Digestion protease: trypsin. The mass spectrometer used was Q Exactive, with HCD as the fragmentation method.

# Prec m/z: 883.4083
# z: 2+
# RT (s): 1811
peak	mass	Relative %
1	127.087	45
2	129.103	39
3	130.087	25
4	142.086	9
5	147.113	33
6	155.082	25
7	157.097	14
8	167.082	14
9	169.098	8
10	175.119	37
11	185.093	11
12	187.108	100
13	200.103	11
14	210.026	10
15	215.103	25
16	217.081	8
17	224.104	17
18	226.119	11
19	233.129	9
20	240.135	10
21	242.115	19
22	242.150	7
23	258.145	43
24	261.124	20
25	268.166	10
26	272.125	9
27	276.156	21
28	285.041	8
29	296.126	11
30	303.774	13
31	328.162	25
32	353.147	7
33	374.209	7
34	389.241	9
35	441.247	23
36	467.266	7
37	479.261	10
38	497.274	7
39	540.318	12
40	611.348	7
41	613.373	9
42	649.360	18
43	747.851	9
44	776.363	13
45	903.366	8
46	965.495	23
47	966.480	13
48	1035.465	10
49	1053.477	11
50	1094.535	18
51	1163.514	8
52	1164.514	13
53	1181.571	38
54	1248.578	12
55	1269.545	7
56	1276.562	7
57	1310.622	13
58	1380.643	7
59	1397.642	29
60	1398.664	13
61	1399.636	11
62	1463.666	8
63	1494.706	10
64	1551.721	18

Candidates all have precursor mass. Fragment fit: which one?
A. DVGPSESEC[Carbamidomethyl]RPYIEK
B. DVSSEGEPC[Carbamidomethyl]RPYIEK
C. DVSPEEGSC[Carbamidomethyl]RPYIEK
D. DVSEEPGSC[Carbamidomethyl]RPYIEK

A.

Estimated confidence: high, 99%
Matched peaks: 127.087 int(GP-CO), 129.103 y1-H2O, 130.087 y1-NH3, 147.113 y1, 155.082 int(GP), 157.097 int(VG), 167.082 int(PS-H2O), 185.093 int(PS), 187.108 a2, 215.103 b2, 217.081 int(SE), 224.104 int(GPS-H2O), 233.129 int(PY-CO), 242.115 int(GPS), 258.145 y2-H2O, 261.124 int(PY), 272.125 b3, 276.156 y2, 374.209 int(PYI), 389.241 y3, 649.360 y5, 747.851 y12++, 776.363 y13++, 965.495 y7, 1094.535 y8, 1181.571 y9, 1310.622 y10, 1397.642 y11, 1494.706 y12, 1551.721 y13